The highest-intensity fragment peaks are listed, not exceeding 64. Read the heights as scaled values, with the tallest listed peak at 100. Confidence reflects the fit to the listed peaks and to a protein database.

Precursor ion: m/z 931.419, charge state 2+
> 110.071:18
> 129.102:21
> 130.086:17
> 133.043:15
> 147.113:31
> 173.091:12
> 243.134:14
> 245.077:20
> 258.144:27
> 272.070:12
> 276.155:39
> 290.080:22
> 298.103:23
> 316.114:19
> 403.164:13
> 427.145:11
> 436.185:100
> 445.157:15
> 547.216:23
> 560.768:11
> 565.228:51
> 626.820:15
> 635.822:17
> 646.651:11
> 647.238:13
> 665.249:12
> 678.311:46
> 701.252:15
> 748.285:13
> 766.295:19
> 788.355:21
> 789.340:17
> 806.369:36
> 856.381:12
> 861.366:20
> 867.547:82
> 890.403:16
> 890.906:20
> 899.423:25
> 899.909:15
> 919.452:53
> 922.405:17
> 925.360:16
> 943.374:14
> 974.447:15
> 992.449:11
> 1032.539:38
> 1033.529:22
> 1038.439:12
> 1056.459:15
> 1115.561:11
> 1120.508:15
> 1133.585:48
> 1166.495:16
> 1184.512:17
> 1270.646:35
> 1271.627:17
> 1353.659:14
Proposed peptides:
  EADEM[+15.9949]HTLLQLEC[+57.0215]EK	secure, 99%
Chemical formula: C76H124N20O30S2
Calculated mass: 1860.8234 Da
Share of listed intensity explained: 73%
Bond coverage: 12 of 14
Measured neutral mass: 1860.823 Da
Order taken from the database: E1-D3
Labelled peaks: 147.113 = y1, 276.155 = y2, 436.185 = y3, 565.228 = y4, 678.311 = y5, 806.369 = y6, 919.452 = y7, 1032.539 = y8, 1133.585 = y9, 1270.646 = y10, 635.822 = y10++, 316.114 = b3, 445.157 = b4, 943.374 = b8, 1056.459 = b9, 1184.512 = b10, 129.102 = y1-H2O, 130.086 = y1-NH3, 258.144 = y2-H2O, 547.216 = y4-H2O, 788.355 = y6-H2O, 789.340 = y6-NH3, 626.820 = y10-H2O++, 298.103 = b3-H2O, 427.145 = b4-H2O, 665.249 = b6-CH4SO, 766.295 = b7-CH4SO, 925.360 = b8-H2O, 173.091 = a2, 899.423 = p-CH4SO++, 922.405 = p-H2O++, 243.134 = int(LE), 245.077 = int(DE), 272.070 = int(EC[+57.0215]-H2O), 290.080 = int(EC[+57.0215]), 403.164 = int(LEC[+57.0215]), 110.071 = immonium H, 133.043 = immonium C(cam)

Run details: Sample: Homo sapiens. Experimental condition: clinical group: histologically normal; time: adult; material: retina; extract: basic reversed-phase peptide fractionation; method: basic reversed-phase fractionation, LTQ Orbitrap Elite; fraction: 02. Digestion protease: trypsin. Peptide fragmentation: HCD.